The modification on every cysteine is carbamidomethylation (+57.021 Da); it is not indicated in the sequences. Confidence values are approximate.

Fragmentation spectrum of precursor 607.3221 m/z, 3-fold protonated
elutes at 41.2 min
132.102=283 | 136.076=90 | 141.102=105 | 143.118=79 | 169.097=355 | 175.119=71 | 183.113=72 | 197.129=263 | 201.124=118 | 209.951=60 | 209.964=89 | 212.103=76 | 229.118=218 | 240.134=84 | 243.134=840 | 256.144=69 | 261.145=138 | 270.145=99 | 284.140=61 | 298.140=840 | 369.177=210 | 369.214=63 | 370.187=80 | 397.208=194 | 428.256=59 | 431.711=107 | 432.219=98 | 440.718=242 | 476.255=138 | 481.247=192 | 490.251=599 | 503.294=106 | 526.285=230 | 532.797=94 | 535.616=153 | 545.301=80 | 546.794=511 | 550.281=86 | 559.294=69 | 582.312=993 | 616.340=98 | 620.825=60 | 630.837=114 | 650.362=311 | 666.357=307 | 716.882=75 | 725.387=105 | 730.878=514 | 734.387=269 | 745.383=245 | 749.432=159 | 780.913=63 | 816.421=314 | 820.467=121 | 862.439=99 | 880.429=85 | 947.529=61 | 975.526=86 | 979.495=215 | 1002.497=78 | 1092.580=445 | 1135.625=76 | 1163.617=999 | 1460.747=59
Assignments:
  132.102 y1
  261.145 y2
  880.429 b8
  440.718 b8^2
  979.495 b9
  490.251 b9^2
  1092.580 b10
  546.794 b10^2
  1163.617 b11
  582.312 b11^2
  630.837 b12^2
  666.357 b13^2
  1460.747 b14
  730.878 b14^2
  243.134 y2-H2O
  816.421 y15-H2O^2
  431.711 b8-H2O^2
  481.247 b9-H2O^2
  143.118 a2
  1135.625 a11
  141.102 internal AP-CO
  169.097 internal AP
  183.113 internal TV-H2O
  201.124 internal TV
  229.118 internal EV
  240.134 internal APA
  298.140 internal PAE
  369.177 internal APAE
  397.208 internal PAEV
Peptide: VAERHDATVIAPAEVEL, 98%
Modifications: none
Molecular formula: C79H130N22O27
Theoretical neutral mass: 1818.9476 Da
Precursor error: -1.7 ppm
Intensity explained: 70%
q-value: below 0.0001
Protein match: DUF2760 domain-containing protein (H16_A1625, Q0KB64)

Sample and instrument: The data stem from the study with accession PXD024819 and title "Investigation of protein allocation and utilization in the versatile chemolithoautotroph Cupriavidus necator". Biological source: Cupriavidus necator H16. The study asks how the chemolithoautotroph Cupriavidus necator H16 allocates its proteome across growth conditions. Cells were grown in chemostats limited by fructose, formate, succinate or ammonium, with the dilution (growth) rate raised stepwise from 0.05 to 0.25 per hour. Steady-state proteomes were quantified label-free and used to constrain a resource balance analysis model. Conditions of this sample: strain: H16 (DSM 428); genome: GCA_000009285.2; material: whole cells; setting: chemostat steady state; medium: minimal medium, ammonium limitation (fructose carbon source); dilution rate: 0.20 per hour. Proteins were cut into peptides with trypsin. The measurements used Q Exactive HF as the mass spectrometer and HCD for fragmentation.